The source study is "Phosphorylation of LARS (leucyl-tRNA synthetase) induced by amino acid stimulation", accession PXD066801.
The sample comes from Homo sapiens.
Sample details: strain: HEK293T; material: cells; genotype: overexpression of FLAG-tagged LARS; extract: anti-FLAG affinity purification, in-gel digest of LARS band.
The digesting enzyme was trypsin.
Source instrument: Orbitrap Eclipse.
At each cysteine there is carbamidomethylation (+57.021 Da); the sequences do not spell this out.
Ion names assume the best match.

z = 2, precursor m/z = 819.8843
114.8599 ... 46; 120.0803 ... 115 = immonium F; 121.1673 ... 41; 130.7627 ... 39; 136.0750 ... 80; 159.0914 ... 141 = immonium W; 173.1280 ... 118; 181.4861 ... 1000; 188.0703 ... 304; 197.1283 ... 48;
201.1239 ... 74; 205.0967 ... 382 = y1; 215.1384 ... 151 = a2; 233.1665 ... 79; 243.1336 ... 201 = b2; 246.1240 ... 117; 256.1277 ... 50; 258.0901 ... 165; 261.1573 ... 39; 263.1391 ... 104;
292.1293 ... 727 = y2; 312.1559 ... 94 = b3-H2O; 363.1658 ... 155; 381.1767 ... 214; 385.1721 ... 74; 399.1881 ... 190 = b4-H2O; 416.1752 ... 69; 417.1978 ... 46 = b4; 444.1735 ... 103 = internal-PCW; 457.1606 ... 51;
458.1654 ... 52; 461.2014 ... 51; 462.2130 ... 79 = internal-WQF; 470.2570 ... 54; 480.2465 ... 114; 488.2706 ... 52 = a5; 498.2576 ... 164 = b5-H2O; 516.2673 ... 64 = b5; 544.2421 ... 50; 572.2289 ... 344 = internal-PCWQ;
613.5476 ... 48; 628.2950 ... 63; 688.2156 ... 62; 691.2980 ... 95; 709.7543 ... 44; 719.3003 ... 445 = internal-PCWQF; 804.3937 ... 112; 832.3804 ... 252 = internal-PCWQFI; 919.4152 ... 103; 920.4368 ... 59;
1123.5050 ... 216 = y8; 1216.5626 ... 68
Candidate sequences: {"EISSVPCWQFISW": "fairly confident"}
PTMs: only the fixed ones
Molecular formula: C77H107N17O21S
Monoisotopic mass: 1637.7548 Da
Matched intensity: 50%
Cleavages seen: 5 of 12
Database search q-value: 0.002
Source protein: DNA-dependent protein kinase catalytic subunit (PRKDC, P78527)
Species: Homo sapiens
Peptide ends: one end was not made by the enzyme